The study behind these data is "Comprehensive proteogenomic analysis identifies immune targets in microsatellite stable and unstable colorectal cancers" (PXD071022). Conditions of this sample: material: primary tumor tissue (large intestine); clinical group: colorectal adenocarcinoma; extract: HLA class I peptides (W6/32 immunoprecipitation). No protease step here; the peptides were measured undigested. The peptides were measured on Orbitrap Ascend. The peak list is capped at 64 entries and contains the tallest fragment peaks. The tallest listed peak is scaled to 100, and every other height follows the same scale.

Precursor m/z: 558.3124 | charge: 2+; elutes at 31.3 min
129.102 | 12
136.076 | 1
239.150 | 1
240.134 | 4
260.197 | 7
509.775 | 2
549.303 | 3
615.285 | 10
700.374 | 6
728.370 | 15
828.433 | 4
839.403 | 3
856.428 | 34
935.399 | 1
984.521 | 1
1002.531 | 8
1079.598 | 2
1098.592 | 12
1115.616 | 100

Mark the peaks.
260.197 is y(2) +KL; 615.285 is b(5); 728.370 is b(6) +L; 856.428 is b(7) +Q; 984.521 is b(8) +K; 839.403 is b(7)-17; 700.374 is a(6); 828.433 is a(7); 549.303 is parent-18^2; 1115.616 is parent

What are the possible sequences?
RENTNLQKL - 99%

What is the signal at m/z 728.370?
The annotation at m/z 728.370 is b(6), which stands for the first 6 residues (RENTNL), charge 1+.